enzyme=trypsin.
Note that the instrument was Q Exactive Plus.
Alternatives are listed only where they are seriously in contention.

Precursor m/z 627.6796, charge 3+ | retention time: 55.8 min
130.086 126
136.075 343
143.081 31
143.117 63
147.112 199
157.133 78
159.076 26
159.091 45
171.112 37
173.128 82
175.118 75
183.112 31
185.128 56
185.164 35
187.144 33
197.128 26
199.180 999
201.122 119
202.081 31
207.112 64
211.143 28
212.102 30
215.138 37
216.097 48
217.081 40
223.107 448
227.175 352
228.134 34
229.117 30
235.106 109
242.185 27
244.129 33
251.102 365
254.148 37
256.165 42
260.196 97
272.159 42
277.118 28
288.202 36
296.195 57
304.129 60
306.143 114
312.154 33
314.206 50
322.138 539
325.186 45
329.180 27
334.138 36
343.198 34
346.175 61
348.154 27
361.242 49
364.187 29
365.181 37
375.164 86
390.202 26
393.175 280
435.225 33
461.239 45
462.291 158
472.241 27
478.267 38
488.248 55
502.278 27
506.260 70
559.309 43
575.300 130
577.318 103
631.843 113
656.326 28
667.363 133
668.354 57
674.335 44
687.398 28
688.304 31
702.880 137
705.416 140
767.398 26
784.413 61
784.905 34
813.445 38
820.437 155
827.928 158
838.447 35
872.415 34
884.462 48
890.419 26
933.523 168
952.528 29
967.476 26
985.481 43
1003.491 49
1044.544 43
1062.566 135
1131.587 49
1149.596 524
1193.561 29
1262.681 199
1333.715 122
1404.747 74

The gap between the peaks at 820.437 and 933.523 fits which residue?
A difference of 113.086 is observed; it matches leucine or isoleucine (L/I), residue mass 113.084.

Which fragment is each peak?
y1 = 147.112, y2 = 260.196, y3 = 361.242, y4 = 462.291, y5 = 577.318, y6 = 705.416, y7 = 820.437, y8 = 933.523, y9 = 1062.566, y10 = 1149.596, y10^2+ = 575.300, y11 = 1262.681, y11^2+ = 631.843, y12 = 1333.715, y12^2+ = 667.363, y13 = 1404.747, y13^2+ = 702.880, y14^2+ = 784.413, y15^2+ = 827.928, y16^2+ = 884.462, b2 = 227.175, b3 = 314.206, y1-NH3 = 130.086, y2-H2O = 242.185, y5-H2O = 559.309, y6-H2O = 687.398, y9-H2O = 1044.544, y10-H2O = 1131.587, b3-H2O = 296.195, a2 = 199.180, AA internal = 143.081, AL-CO internal = 157.133, LS-CO internal = 173.128, LS-H2O internal = 183.112, AL internal = 185.128, TL-CO internal = 187.144, TL-H2O internal = 197.128, LS internal = 201.122, YA-CO internal = 207.112, TL internal = 215.138, SE internal = 217.081, SY-CO internal = 223.107, LD internal = 229.117, YA internal = 235.106, DK internal = 244.129, SY internal = 251.102, ALS-H2O internal = 254.148, AAL internal = 256.165, ALS internal = 272.159, SYA-H2O internal = 304.129, YAA internal = 306.143, SYA internal = 322.138, AALS internal = 343.198, LSY-H2O internal = 346.175, LSY internal = 364.187, SYAA internal = 393.175, LSYA internal = 435.225, LDKD internal = 472.241, Imm-Y = 136.075

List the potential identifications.
ILSYAALSELDKDTTLK
Estimated probability: 0.99

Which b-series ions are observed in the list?
b2 and b3.